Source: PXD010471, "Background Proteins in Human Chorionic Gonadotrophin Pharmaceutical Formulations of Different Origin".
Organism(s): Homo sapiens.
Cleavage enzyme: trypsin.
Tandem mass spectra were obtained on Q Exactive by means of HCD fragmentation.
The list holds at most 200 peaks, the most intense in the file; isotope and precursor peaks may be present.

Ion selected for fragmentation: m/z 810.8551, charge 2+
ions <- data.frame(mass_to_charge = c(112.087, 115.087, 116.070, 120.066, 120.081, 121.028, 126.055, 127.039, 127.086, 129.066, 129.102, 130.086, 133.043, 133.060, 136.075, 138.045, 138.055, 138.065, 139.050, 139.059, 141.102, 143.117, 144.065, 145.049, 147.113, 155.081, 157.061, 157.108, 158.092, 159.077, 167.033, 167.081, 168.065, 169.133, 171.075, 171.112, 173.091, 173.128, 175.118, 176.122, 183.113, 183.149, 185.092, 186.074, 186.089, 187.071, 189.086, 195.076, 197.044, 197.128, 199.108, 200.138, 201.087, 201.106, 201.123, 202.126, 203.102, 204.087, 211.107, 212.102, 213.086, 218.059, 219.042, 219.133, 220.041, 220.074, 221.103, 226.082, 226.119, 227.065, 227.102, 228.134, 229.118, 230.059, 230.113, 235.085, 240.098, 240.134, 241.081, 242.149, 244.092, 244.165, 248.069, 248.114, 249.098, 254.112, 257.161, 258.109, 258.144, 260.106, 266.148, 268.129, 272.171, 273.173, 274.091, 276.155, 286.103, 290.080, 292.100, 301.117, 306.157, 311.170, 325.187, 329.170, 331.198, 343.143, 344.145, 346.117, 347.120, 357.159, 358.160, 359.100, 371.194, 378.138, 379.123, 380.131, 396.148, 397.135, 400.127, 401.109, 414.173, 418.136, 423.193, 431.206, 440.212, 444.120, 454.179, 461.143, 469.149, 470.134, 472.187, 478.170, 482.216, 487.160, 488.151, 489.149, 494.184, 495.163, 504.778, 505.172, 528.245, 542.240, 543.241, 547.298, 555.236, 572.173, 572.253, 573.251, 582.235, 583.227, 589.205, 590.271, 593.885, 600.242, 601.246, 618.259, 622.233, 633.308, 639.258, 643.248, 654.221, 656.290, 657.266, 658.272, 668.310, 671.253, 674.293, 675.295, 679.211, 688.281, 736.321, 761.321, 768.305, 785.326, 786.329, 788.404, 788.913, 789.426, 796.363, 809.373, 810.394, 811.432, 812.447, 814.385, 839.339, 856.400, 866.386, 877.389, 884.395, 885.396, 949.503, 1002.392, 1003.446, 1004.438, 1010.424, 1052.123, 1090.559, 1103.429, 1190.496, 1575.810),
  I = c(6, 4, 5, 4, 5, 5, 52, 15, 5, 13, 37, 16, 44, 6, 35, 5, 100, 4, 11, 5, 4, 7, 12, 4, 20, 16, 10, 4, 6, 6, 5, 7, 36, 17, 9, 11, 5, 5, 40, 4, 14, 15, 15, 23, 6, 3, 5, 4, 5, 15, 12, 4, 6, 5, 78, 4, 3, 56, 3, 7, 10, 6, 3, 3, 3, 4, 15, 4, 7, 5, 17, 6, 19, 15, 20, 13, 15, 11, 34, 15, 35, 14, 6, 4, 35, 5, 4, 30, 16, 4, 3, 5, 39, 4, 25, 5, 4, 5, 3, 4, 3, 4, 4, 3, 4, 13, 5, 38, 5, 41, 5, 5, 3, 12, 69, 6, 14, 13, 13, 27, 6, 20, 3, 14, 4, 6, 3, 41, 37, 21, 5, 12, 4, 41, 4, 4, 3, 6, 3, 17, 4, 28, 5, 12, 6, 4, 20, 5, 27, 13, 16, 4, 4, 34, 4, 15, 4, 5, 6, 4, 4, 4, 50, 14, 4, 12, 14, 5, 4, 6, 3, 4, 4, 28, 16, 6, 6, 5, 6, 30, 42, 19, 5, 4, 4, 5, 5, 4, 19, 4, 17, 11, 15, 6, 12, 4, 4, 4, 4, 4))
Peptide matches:
  QEC[+57.0215]SIPVC[+57.0215]GQDQVT (toss-up)
Precursor neutral mass: 1619.696 Da
Fragment matches: y2-H2O (201.123), imm(C(cam)) (133.043), b4-H2O (487.160), b5-H2O (600.242), b2-NH3 (241.081), b2 (258.109), b3-NH3 (401.109), b3 (418.136), a2 (230.113), b4 (505.172), b2-H2O (240.098), y9 (1003.446), b5 (618.259), b3-H2O (400.127), b7-H2O (796.363), y1 (120.066), b4-NH3 (488.151), b5-H2O isotope (601.246), y5 (590.271), b7 (814.385), y2-H2O isotope (202.126), y2 (219.133)